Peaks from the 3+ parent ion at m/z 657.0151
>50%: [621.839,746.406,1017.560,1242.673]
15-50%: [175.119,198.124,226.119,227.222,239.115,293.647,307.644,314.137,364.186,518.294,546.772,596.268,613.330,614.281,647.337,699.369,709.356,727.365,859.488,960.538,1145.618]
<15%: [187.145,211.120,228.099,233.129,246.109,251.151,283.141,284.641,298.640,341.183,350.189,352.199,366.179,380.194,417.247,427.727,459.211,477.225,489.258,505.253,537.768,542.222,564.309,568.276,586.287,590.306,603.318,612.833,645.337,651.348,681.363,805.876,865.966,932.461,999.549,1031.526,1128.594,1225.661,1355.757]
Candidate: HTHTHLPQGTLVETLER
Match confidence: 0.99
Mods: none
Elemental formula: C85H137N27O27
Calculated monoisotopic mass: 1968.0177 Da
Precursor error: +2.9 ppm
Backbone bonds with an ion: 13 of 16
Source protein: Protein angel homolog 1 (angel1, E7F7F7)
Interpreted peaks:
y1+: 175.12
PQ-CO internal: 198.12
a2+: 211.12
PQ internal: 226.12
b2+: 239.12
HL internal: 251.15
PQG internal: 283.14
b5-H2O++: 298.64
b5++: 307.64
THL internal: 352.20
b6++: 364.19
y3+: 417.25
b4-H2O+: 459.21
b4+: 477.23
HTHL internal: 489.26
b9++: 505.25
y4+: 518.29
b10-H2O++: 546.77
y10-H2O++: 564.31
a5+: 586.29
b5-H2O+: 596.27
b11-H2O++: 603.32
y11-H2O++: 612.83
y11-NH3++: 613.33
b5+: 614.28
y11++: 621.84
y5+: 647.34
a6+: 699.37
b6-H2O+: 709.36
b6+: 727.37
y6+: 746.41
y7+: 859.49
y15++: 865.97
y8+: 960.54
y9-H2O+: 999.55
y9+: 1017.56
y10-NH3+: 1128.59
y10+: 1145.62
y11+: 1242.67
y12+: 1355.76

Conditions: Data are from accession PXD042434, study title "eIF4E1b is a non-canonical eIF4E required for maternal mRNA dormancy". Sample origin: Danio rerio. The proteins underwent trypsin digestion. These are HCD spectra.